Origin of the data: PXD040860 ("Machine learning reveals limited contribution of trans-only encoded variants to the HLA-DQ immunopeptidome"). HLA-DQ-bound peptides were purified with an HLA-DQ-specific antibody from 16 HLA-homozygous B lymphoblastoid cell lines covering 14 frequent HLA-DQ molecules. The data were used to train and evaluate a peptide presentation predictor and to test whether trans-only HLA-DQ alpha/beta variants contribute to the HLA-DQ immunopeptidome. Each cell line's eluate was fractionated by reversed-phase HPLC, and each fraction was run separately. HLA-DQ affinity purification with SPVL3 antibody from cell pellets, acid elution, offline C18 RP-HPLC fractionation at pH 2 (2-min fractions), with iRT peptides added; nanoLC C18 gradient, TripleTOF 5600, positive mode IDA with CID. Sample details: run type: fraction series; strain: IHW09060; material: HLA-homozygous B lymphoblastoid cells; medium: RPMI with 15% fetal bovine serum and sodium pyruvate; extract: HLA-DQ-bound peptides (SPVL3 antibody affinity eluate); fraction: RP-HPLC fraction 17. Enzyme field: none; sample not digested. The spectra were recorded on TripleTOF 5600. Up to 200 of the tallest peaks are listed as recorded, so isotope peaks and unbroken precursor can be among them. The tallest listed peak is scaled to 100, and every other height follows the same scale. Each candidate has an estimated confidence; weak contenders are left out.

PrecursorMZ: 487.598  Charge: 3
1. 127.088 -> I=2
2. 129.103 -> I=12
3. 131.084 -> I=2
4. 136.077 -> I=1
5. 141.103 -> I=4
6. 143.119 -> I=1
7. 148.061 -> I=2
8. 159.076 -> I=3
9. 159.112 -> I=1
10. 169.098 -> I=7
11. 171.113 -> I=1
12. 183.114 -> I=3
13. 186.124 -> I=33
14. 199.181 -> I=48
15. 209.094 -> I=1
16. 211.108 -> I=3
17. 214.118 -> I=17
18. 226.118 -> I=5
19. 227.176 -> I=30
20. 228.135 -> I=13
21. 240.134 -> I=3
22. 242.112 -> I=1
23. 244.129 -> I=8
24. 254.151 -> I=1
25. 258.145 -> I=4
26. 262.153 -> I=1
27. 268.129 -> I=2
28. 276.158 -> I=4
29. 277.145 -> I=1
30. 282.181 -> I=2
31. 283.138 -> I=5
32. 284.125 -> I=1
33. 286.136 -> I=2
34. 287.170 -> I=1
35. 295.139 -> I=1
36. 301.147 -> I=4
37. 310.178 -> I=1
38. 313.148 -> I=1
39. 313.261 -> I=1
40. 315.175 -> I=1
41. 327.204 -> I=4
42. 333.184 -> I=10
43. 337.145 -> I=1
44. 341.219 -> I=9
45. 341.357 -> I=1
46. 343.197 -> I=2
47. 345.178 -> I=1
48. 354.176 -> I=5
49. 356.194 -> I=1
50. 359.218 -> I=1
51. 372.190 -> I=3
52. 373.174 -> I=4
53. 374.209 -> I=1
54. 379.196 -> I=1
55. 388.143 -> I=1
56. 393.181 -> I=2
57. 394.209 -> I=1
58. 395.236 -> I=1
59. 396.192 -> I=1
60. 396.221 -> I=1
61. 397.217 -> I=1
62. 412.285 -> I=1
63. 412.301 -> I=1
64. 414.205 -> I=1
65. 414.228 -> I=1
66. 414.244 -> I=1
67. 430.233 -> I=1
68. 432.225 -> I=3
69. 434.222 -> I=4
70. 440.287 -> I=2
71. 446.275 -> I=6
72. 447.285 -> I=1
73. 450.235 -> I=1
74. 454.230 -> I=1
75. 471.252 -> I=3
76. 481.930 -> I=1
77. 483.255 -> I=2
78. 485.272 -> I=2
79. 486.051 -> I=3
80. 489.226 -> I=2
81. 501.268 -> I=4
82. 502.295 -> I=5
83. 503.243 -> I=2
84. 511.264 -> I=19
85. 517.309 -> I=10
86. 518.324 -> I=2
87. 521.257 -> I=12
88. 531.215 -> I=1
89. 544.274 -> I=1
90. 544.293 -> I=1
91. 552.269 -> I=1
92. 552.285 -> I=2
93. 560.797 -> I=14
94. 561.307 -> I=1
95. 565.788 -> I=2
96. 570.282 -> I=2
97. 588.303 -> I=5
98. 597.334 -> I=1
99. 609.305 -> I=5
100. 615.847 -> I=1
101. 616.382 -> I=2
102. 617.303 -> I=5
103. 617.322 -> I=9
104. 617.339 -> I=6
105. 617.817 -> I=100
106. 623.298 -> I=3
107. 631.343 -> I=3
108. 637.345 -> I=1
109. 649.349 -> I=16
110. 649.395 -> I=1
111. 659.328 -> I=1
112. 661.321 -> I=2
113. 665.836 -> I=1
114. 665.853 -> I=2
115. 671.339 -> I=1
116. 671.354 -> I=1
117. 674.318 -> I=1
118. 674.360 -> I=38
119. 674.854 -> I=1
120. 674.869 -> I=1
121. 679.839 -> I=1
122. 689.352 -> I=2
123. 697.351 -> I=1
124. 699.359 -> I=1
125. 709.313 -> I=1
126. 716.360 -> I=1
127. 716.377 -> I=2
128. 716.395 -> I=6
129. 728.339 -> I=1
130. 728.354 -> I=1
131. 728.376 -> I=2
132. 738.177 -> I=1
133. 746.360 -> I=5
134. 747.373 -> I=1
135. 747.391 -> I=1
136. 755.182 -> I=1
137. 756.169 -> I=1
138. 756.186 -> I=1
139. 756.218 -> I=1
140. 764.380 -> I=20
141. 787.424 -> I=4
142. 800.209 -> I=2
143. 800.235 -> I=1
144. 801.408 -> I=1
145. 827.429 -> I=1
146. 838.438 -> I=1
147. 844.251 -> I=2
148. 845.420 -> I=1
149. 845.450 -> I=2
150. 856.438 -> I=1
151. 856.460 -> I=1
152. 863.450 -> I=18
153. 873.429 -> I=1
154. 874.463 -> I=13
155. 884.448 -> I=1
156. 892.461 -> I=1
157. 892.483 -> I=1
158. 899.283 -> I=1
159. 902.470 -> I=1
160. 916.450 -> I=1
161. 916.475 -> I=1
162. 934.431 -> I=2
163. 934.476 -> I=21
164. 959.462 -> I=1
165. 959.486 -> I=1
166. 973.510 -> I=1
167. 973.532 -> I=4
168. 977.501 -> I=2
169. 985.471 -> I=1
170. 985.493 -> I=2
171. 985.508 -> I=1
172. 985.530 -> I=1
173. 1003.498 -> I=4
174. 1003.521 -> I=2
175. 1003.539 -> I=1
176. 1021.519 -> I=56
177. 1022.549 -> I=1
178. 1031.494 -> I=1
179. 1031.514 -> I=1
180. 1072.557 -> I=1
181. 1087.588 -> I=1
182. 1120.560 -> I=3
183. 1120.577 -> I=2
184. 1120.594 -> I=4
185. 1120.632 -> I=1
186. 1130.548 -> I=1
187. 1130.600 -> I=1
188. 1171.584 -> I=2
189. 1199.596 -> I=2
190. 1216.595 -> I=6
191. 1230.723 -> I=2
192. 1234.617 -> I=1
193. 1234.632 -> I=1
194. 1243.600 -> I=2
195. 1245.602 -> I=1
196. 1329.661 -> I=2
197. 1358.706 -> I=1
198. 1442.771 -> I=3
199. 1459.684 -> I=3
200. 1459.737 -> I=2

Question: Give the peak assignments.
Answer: y1 (148.061); y2 (276.158); y4 (434.222); y5 (521.257); y6 (649.349); y7 (764.380); y8 (863.450); y8²⁺ (432.225); y9 (934.476); y10 (1021.519); y10²⁺ (511.264); y11 (1120.577); y11²⁺ (560.797); y12 (1234.632); y12²⁺ (617.817); y13²⁺ (674.360); b2 (227.176); b3 (341.219); b4 (440.287); y2-H2O (258.145); y5-H2O (503.243); y6-H2O (631.343); y7-H2O (746.360); y9-H2O (916.475); y10-H2O (1003.498); y11-NH3²⁺ (552.285); y12-NH3²⁺ (609.305); y13-NH3²⁺ (665.853); a2 (199.181); prec-NH3³⁺ (481.930); int(SA-CO) (131.084); int(AV-CO) (143.119); int(SA) (159.076); int(AV) (171.113); int(GK) (186.124); int(NV) (214.118); int(LN) (228.135); int(DK) (244.129); int(NVS-H2O) (283.138); int(AVD) (286.136); int(TGK) (287.170); int(NVS) (301.147); int(LNV) (327.204); int(VDK) (343.197); int(NVSA) (372.190); int(SAVD) (373.174); int(KSTG) (374.209); int(VDKS) (430.233); y11²⁺ 13C (561.307); y13²⁺ 13C (674.854); y13²⁺ 13C (674.869); y7-H2O 13C (747.373)

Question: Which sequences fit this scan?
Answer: ILNVSAVDKSTGKE (confidence 99%)

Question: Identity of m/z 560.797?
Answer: Identity of m/z 560.797: y11²⁺ - the last 11 residues (VSAVDKSTGKE), charge 2+.

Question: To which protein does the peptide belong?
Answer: Heat shock cognate 71 kDa protein (HSPA8, P11142), residues 485 to 498.

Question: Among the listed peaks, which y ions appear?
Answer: y1, y2, y4, y5, y6, y7, y8, y9, y10, y11, y12 and y13.